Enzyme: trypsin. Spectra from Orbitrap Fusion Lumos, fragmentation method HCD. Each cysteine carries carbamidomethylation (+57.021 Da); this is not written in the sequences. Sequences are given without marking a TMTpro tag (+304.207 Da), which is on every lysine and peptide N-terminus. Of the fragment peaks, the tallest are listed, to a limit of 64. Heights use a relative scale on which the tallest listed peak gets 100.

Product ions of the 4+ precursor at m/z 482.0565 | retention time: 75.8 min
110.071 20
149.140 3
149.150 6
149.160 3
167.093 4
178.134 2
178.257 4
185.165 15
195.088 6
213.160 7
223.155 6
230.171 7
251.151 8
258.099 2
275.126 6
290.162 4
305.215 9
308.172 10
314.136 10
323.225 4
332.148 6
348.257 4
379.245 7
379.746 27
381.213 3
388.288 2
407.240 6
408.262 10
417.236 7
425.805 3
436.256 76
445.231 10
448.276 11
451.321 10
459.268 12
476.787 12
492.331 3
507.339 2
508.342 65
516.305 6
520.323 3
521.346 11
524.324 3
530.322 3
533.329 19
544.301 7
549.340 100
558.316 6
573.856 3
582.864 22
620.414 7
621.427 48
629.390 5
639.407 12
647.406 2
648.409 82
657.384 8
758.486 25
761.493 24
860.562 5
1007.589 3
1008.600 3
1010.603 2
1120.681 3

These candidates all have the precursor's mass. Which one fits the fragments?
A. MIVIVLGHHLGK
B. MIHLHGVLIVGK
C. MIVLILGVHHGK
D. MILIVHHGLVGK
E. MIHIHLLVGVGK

A fits best. For the b and y ions, the match counts are 15 for A, 5 for B, 8 for C, 4 for D and 5 for E.

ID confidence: firm, 99%
Annotation: Imm-H 110.071; int(GH-CO) 167.093; int(IV-CO) 185.165; int(GH) 195.088; int(IV) 213.160; int(HL-CO) 223.155; int(HL) 251.151; int(HH) 275.126; whole tag 305.215; int(LGH) 308.172; int(GHH) 332.148; y4^2 379.746; int(VLGH) 407.240; a1 408.262; b1 436.256; int(LGHH) 445.231; y5^2 448.276; y1 451.321; y6^2 476.787; y2 508.342; a2 521.346; y7^2 533.329; b2 549.340; y8^2 582.864; a3 620.414; y3 621.427; y9^2 639.407; b3 648.409; y4 758.486; b4 761.493; b5 860.562